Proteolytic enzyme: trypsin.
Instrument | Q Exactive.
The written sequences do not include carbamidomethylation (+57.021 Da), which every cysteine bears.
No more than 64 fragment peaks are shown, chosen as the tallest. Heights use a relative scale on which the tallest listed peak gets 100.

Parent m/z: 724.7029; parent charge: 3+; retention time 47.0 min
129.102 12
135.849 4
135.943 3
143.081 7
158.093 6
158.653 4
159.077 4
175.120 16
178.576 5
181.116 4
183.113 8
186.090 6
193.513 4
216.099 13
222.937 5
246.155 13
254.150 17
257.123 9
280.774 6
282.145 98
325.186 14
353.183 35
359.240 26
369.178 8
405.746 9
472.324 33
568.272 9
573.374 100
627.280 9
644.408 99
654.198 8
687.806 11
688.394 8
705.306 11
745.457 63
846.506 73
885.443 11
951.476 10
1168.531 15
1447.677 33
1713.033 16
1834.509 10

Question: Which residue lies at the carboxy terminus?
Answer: Arginine, i.e. R.

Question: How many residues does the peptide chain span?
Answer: 22 residues long.

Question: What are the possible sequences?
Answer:
* (-17.03)-QVAANTNDKAGDGTTTATILAR (prob. 99%)

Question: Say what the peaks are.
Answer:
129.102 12 unassigned
135.849 4 unassigned
135.943 3 unassigned
143.081 7 int. AA
158.093 6 y1-NH3
158.653 4 unassigned
159.077 4 int. GT
175.120 16 y1
178.576 5 unassigned
181.116 4 unassigned
183.113 8 a2
186.090 6 int. AN
193.513 4 unassigned
216.099 13 int. NT
222.937 5 unassigned
246.155 13 y2
254.150 17 a3
257.123 9 int. AAN
280.774 6 unassigned
282.145 98 b3
325.186 14 a4
353.183 35 b4
359.240 26 y3
369.178 8 unassigned
405.746 9 unassigned
472.324 33 y4
568.272 9 b6
573.374 100 y5
627.280 9 unassigned
644.408 99 y6
654.198 8 unassigned
687.806 11 unassigned
688.394 8 unassigned
705.306 11 unassigned
745.457 63 y7
846.506 73 y8
885.443 11 unassigned
951.476 10 unassigned
1168.531 15 b12
1447.677 33 unassigned
1713.033 16 unassigned
1834.509 10 unassigned

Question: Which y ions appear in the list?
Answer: y1, y2, y3, y4, y5, y6, y7 and y8.

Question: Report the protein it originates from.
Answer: Heat shock protein 60 (PF3D7_1015600, Q8IJN9), residues 105 to 126.